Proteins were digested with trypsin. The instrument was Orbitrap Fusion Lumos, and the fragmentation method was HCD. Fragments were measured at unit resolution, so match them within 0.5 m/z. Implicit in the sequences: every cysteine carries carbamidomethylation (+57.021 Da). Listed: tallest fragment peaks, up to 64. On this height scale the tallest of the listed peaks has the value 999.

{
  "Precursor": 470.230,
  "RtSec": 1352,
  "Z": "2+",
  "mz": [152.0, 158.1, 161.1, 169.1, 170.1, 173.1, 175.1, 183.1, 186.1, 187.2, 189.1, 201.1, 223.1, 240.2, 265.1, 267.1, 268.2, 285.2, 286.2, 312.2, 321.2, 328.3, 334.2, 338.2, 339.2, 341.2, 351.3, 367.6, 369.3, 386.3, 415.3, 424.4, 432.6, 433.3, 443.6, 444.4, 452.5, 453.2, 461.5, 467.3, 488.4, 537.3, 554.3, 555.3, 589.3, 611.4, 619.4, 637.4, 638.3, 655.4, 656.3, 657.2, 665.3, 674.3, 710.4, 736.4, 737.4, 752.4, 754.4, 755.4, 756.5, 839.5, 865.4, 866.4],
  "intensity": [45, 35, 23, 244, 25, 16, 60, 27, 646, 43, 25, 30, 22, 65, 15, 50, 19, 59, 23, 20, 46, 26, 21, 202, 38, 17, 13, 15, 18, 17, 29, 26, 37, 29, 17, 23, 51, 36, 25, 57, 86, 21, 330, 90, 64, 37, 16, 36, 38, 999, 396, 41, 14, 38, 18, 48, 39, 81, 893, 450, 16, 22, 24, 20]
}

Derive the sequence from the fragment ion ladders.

For the precursor at m/z 470.230 in charge state 2+, the neutral mass is 938.445 Da.

y ladder (C-terminus first), start = water + proton (19.018):
y1 175.1: +156.1 = R
y2 338.2: +163.1 = Y
y3 467.3: +129.1 = E
y4 554.3: +87.0 = S
y5 655.4: +101.1 = T
y6 754.4: +99.0 = V
The gap from the last y ion to the whole peptide (MH+) is 185.1, which corresponds to a gap, perhaps A + N, or G + K/Q

b ladder, read from the N-terminal end, beginning with a proton (1.007):
b2 186.1: +185.1 = a gap, perhaps A + N, or G + K/Q
b3 285.2: +99.1 = V
b4 386.3: +101.1 = T

From these steps alone: [185.1 Da]VTSEYR.

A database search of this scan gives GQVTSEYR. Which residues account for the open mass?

185.1 = GQ (calculated 185.080)
Total: 938.446 Da calculated, 938.445 Da from the precursor.

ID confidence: 0.99
Ions assigned: 175.1 is y1, 338.2 is y2, 467.3 is y3, 554.3 is y4, 655.4 is y5, 328.3 is y5 2+, 754.4 is y6, 186.1 is b2, 285.2 is b3, 386.3 is b4, 321.2 is y2-NH3, 537.3 is y4-NH3, 637.4 is y5-H2O, 638.3 is y5-NH3, 736.4 is y6-H2O, 865.4 is y7-NH3, 169.1 is b2-NH3, 267.1 is b3-H2O, 555.3 is y4 iso1, 656.3 is y5 iso1, 755.4 is y6 iso1